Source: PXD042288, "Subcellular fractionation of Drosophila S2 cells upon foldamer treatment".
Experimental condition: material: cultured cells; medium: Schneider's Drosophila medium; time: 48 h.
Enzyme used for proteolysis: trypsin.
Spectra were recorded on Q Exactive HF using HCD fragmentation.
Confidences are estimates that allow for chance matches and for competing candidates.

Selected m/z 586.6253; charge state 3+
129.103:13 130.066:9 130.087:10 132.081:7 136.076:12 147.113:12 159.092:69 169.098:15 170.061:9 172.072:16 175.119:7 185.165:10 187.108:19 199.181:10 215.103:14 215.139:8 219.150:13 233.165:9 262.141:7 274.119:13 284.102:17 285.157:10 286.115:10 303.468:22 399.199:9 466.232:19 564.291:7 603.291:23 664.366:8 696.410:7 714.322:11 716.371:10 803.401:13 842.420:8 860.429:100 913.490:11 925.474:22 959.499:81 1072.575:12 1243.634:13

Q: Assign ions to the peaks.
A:
y1 +K: 147.113
y2 +D: 262.141
y4 +GF: 466.232
y5 +H: 603.291
y6 +L: 716.371
y7 +S: 803.401
y8 +G: 860.429
y9 +V: 959.499
y10 +I: 1072.575
y12 +GN: 1243.634
b2 +VD: 215.103
y1-H2O: 129.103
y1-NH3: 130.087
y8-H2O: 842.420
a2: 187.108
int. NG: 172.072
int. GNI: 285.157
int. NGN: 286.115
int. NGNI: 399.199
imm. W: 159.092

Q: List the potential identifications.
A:
- VDWNGNIVGSLHGFDK (0.99)

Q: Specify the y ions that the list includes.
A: y1, y2, y4, y5, y6, y7, y8, y9, y10 and y12.